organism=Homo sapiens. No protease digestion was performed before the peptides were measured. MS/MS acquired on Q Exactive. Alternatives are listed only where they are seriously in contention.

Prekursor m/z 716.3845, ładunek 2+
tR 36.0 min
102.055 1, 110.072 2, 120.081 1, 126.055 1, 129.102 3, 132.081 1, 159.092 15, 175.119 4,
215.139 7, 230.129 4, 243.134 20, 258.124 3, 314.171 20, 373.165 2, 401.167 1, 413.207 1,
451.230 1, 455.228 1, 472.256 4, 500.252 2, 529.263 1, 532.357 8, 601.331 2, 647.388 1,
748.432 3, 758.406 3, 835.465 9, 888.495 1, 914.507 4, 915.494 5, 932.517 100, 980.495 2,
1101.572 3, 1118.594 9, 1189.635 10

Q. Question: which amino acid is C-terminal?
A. R, arginine.

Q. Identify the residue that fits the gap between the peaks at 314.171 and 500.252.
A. With a residue mass of 186.079, tryptophan (W) matches the gap of 186.081.

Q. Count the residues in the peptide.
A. 12 residues.

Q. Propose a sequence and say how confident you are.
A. LEAWPSTDKTKR
Est. probability: 0.99

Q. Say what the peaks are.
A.
| m/z | ion |
|---|---|
| 102.055 | imm(E) |
| 159.092 | imm(W) |
| 175.119 | y1 |
| 215.139 | a2 |
| 230.129 | AW-CO internal |
| 243.134 | b2 |
| 258.124 | AW internal |
| 314.171 | b3 |
| 401.167 | PSTD internal |
| 472.256 | a4 |
| 500.252 | b4 |
| 529.263 | PSTDK internal |
| 532.357 | y4 |
| 647.388 | y5 |
| 748.432 | y6 |
| 835.465 | y7 |
| 914.507 | y8-H2O |
| 915.494 | y8-NH3 |
| 932.517 | y8 |
| 1101.572 | y9-NH3 |
| 1118.594 | y9 |
| 1189.635 | y10 |